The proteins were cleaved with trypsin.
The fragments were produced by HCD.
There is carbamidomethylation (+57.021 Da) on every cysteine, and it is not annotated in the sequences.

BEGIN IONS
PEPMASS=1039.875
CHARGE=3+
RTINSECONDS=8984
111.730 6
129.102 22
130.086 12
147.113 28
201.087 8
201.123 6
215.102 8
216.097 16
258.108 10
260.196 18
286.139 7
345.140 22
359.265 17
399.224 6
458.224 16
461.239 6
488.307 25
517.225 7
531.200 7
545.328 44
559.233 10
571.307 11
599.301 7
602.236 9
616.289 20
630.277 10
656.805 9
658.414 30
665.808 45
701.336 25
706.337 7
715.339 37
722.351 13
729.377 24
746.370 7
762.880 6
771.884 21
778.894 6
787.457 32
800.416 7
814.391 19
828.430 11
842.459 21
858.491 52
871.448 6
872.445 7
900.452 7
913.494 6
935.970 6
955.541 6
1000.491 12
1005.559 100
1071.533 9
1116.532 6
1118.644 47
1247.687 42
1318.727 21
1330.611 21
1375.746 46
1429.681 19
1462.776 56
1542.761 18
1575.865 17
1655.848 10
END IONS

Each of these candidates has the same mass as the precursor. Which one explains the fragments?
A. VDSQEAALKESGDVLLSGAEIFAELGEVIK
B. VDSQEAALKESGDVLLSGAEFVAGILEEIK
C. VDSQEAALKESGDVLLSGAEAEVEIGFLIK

Answer: A
Match counts for b and y ions: 31 for A, 24 for B and 24 for C.

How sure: 0.99
Peak assignments:
147.113,y1
260.196,y2
359.265,y3
488.307,y4
545.328,y5
658.414,y6
787.457,y7
858.491,y8
1005.559,y9
1118.644,y10
1247.687,y11
1318.727,y12
1375.746,y13
1462.776,y14
1575.865,y15
215.102,b2
559.233,b5
630.277,b6
814.391,b8
1071.533,b10
1330.611,b13
665.808,b13²⁺
1429.681,b14
715.339,b14²⁺
1542.761,b15
771.884,b15²⁺
1655.848,b16
828.430,b16²⁺
900.452,b18²⁺
935.970,b19²⁺
1000.491,b20²⁺
129.102,y1-H2O
130.086,y1-NH3
656.805,b13-H2O²⁺
706.337,b14-H2O²⁺
762.880,b15-H2O²⁺
201.087,internal EA
201.123,internal LS
216.097,internal SQ
258.108,internal QE
286.139,internal GEV
345.140,internal SQE
399.224,internal LGEV
461.239,internal AEIF